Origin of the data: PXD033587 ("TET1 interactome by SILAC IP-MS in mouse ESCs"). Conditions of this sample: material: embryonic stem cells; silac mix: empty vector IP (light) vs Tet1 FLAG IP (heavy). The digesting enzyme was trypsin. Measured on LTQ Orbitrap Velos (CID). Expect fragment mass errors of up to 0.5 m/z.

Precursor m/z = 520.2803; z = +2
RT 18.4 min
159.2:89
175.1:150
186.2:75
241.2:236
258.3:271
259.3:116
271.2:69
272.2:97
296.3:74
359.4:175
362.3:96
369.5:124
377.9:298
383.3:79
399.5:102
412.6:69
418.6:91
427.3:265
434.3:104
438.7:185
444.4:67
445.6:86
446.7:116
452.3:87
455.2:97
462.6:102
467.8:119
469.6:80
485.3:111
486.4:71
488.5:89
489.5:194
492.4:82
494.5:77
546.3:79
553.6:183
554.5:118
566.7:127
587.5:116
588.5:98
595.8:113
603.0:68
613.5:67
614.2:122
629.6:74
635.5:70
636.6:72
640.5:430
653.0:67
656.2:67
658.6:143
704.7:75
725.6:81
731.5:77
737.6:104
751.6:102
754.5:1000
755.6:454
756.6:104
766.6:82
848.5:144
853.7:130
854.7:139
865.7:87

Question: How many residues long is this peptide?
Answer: The peptide has 8 residues.

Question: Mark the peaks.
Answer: y(1) +R = 175.1, y(3) +LA = 359.4, y(4) +H[Carbamidomethyl] = 553.6, y(5) +S = 640.5, y(6) +N = 754.5, y(6)^2+ = 377.9, y(7) +V = 853.7, b(7) = 865.7, b(3)-17 = 383.3, b(7)-17 = 848.5, a(2) = 258.3, y(6) 13C = 755.6

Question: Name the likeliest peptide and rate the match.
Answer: WVNSH[Carbamidomethyl]LAR
Probability correct: 90%